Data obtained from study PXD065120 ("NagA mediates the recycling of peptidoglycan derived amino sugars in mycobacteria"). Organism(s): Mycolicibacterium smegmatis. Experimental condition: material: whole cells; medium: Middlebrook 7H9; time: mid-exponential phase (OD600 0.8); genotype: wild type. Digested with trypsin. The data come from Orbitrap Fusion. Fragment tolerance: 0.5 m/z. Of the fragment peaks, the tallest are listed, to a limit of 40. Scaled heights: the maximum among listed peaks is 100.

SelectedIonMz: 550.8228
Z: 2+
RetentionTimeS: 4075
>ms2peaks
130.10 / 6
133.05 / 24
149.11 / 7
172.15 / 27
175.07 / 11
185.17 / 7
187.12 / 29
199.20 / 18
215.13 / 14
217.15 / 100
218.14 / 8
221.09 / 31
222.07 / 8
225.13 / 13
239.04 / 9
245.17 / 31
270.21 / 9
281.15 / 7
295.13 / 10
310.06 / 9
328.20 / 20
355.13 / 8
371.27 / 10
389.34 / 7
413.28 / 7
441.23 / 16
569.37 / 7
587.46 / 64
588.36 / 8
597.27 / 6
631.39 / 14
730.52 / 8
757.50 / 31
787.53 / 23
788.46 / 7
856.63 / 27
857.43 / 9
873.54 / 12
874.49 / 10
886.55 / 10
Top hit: MLVGIPTEIK (confidence 90%)
Mods: none
Elemental formula: C50H89N11O14S
Theoretical neutral mass: 1099.6311 Da
Precursor mass error: -0.1 ppm
Intensity explained: 43%
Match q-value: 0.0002
Annotation:
| m/z | ion |
|---|---|
| 217.15 | a2 |
| 587.46 | y5 |
| 757.50 | y7 |
| 245.17 | b2 |
| 856.63 | y8 |
| 371.27 | y3-H2O |
| 588.36 | y5+i |
| 569.37 | y5-H2O |
| 389.34 | y3 |
| 130.10 | y1-NH3 |